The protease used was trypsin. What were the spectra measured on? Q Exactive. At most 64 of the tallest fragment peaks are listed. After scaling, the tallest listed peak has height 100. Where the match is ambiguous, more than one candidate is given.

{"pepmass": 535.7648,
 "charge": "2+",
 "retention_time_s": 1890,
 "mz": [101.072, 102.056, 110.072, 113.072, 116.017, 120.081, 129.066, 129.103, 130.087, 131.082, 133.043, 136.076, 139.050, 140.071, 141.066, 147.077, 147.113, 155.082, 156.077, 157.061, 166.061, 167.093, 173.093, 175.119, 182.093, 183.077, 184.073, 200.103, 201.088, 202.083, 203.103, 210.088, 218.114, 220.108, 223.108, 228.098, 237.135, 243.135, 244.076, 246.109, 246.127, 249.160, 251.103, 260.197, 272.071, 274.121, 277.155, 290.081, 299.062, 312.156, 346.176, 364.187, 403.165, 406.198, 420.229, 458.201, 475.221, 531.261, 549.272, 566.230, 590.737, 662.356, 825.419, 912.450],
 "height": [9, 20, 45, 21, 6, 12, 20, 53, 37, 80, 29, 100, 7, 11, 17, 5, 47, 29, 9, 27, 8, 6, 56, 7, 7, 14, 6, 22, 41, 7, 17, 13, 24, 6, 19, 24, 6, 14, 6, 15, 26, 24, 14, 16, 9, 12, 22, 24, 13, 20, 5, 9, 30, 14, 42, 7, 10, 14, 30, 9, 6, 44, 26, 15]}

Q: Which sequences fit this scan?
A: [+57.0215]-TSYLEC[+57.0215]IK - very likely, 90%

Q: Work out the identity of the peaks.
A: 102.06 = E immonium, 129.10 = y1-H2O+, 130.09 = y1-NH3+, 131.08 = a1+, 133.04 = C(cam) immonium, 136.08 = Y immonium, 147.11 = y1+, 218.11 = a2+, 228.10 = b2-H2O+, 246.11 = b2+, 260.20 = y2+, 346.18 = int. SYL-H2O, 364.19 = int. SYL, 403.17 = int. LEC[+57.0215], 406.20 = int. YLE, 420.23 = y3+, 531.26 = y4-H2O+, 549.27 = y4+, 566.23 = int. YLEC[+57.0215], 662.36 = y5+, 825.42 = y6+, 912.45 = y7+

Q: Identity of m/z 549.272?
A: It is y4+ at m/z 549.272: the last 4 residues (ECIK), charge 1+.

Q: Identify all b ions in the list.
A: b2.